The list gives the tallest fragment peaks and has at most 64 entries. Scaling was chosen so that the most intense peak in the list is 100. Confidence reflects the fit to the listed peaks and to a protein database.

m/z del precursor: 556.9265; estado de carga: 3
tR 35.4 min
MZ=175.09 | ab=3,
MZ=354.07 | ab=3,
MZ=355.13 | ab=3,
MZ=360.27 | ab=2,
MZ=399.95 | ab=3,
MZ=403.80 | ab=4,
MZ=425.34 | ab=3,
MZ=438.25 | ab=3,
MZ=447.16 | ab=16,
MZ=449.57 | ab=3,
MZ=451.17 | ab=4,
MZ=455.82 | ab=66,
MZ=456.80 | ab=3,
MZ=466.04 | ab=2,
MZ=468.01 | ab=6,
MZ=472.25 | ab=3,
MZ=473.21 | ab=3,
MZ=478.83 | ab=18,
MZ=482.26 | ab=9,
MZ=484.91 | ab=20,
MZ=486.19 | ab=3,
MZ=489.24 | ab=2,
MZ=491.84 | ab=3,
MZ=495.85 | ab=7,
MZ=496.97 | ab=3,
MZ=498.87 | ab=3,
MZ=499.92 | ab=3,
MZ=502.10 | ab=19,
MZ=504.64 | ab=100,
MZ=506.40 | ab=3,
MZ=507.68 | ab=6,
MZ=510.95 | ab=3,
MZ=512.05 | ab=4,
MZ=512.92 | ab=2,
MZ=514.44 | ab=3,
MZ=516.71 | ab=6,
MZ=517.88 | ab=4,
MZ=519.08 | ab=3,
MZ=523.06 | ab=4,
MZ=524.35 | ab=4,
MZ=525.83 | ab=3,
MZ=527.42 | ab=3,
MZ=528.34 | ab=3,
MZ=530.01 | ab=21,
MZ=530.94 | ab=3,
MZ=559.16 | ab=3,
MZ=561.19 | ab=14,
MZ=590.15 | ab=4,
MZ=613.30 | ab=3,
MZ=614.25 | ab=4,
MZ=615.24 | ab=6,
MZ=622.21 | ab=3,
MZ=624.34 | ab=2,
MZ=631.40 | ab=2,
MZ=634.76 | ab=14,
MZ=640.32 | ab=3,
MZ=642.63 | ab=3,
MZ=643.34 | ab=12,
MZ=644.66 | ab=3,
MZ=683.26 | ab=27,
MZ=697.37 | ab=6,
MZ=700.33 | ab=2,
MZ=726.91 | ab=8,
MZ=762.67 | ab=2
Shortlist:
* ESSPFIN[+0.9840]STDTEKGR [0.98]
Mods: deamidation on N7
Calculated monoisotopic mass: 1667.7639 Da
Matched intensity: 56%
Bonds covered: 9 of 14
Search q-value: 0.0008
Order not fixed by the main ion series: E1-S2, S8-T11, K13-G14
Labelled peaks:
  175.09 y1
  360.27 y3
  489.24 y4
  447.16 y8++
  504.64 y9++
  561.19 y10++
  634.76 y11++
  683.26 y12++
  455.82 y12+++
  726.91 y13++
  484.91 y13+++
  643.34 b6-H2O

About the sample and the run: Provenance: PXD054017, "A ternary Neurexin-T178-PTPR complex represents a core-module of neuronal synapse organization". The study's record names Mus musculus and Rattus norvegicus. Proteolysis was carried out with trypsin. Fragmentation was done with CID. Expect fragment mass errors of up to 0.5 m/z.